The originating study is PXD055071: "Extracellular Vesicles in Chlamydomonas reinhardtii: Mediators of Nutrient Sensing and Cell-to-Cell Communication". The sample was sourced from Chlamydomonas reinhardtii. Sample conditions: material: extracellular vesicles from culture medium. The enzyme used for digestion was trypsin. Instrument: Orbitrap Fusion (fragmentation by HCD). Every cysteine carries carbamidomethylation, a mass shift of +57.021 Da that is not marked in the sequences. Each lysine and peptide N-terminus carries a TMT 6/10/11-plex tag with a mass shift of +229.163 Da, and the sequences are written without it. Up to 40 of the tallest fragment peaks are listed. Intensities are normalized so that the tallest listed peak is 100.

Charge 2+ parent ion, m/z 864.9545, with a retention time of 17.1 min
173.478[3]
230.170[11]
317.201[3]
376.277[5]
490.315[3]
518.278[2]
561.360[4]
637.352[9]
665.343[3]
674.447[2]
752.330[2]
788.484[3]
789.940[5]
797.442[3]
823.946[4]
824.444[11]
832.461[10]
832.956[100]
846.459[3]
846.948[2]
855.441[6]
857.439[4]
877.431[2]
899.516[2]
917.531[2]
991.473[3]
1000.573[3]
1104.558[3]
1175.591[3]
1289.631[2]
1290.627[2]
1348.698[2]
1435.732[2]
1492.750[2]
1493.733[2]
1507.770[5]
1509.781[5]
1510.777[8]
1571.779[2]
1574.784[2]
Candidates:
- SSNFM[+15.9949]ENLANK (confidence 0.90)
PTMs: oxidation on M5
Molecular formula: C68[13C]8H123N17[15N]2O24S
Theoretical neutral mass: 1727.8918 Da
Precursor error: +1.5 ppm
Cleavages seen: 9 of 10
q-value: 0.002
Source protein: Ferroxidase-like protein (FOX1, Q8LL91)
Taxon: Chlamydomonas reinhardtii
Observed mass: 1727.894 Da
Ions assigned: 376.277 [y1 +K]; 490.315 [y2 +N]; 561.360 [y3 +A]; 674.447 [y4 +L]; 788.484 [y5 +N]; 917.531 [y6 +E]; 317.201 [b1 +S]; 518.278 [b3 +SN]; 665.343 [b4 +F]; 899.516 [y6-H2O]; 877.431 [b6-CH4SO]; 991.473 [b7-CH4SO]; 1104.558 [b8-CH4SO]; 1175.591 [b9-CH4SO]; 1289.631 [b10-CH4SO]; 637.352 [a4]; 832.956 [p-CH4SO++]; 230.170 [cleaved tag]; 1290.627 [b10-CH4SO 13C]